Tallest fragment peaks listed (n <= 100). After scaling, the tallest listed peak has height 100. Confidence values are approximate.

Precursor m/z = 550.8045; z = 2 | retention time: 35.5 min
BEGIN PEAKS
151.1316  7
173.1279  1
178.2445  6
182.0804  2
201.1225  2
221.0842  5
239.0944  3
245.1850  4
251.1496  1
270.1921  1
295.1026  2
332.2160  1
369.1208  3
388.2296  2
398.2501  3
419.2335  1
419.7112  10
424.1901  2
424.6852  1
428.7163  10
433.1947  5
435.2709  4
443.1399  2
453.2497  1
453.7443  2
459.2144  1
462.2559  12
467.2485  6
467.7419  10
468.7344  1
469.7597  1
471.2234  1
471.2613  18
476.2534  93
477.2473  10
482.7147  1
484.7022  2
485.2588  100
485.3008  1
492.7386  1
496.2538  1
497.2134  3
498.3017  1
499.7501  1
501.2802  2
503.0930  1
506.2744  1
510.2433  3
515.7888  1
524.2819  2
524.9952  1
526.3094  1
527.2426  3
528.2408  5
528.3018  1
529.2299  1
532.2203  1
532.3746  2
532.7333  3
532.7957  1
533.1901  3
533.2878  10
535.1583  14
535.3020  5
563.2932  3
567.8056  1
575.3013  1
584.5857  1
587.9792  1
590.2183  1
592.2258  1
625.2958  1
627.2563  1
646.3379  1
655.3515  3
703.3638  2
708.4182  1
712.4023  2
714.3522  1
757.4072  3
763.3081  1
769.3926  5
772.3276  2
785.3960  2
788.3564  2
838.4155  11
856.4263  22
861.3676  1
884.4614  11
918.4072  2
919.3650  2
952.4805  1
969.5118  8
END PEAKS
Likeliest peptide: RLQQENSIL
Estimated probability: 99%
Modified residues: none | Molecular formula: C46H81N15O16 | Calculated monoisotopic mass: 1099.5986 Da | Mass error: -3.7 ppm | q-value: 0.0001 | From protein: Ribosome-binding protein 1 (RRBP1, Q9P2E9) | Position in protein: 797-805 | Precursor neutral mass: 1099.594 Da
What each peak is:
  245.1850 y2 +IL
  332.2160 y3 +S
  575.3013 y5 +EN
  703.3638 y6 +Q
  270.1921 b2 +RL
  398.2501 b3 +Q
  526.3094 b4 +Q
  655.3515 b5 +E
  769.3926 b6 +N
  856.4263 b7 +S
  428.7163 b7++
  969.5118 b8 +I
  485.2588 b8++
  838.4155 b7-H2O
  419.7112 b7-H2O++
  952.4805 b8-NH3
  476.2534 b8-H2O++
  173.1279 int SI-CO
  201.1225 int SI

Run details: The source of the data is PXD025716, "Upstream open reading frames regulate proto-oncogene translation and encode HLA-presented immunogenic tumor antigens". This one is from Homo sapiens. Sample conditions: material: CD34-enriched hematopoietic progenitor cells from mobilized blood; clinical group: benign (no hematological malignancy); extract: HLA class I peptides (W6/32 immunoaffinity); method: nano-LC-MS/MS, Orbitrap Fusion Lumos, CID, positive. Sample preparation did not include digestion with a protease. The fragments were produced by CID.